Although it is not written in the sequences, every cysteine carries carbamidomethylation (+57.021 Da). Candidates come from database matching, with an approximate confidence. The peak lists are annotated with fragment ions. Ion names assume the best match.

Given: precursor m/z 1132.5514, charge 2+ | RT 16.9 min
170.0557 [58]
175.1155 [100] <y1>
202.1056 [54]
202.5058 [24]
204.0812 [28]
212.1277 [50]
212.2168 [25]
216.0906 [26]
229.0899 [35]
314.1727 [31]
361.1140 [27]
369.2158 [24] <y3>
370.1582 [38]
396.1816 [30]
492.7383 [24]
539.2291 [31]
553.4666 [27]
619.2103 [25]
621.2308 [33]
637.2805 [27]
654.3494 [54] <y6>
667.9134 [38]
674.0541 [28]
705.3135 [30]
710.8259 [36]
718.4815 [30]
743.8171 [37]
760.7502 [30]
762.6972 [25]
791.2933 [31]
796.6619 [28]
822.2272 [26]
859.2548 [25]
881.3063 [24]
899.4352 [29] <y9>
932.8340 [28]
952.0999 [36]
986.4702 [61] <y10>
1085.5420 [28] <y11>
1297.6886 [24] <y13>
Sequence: IDAWGHGTEVIVSSASPTSPPR (high)
Modified residues: none | Chemical formula: C99H154N28O33 | Monoisotopic mass: 2263.1233 Da | Matched intensity: 23% | Backbone bonds with an ion: 7 of 21 | Neutral mass: 2263.088 Da | Order taken from the database: I1-E9, V10-I11, S14-S16, P17-S19

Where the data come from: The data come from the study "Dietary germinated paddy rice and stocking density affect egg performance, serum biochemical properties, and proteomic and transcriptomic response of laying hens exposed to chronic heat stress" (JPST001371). Species of origin: Gallus gallus. Sample conditions: strain: Hy-line Brown; material: serum; heat stress: chronic cyclic 27-35 °C; method: nanoLC-MS/MS Q-TOF positive mode. Protease: trypsin.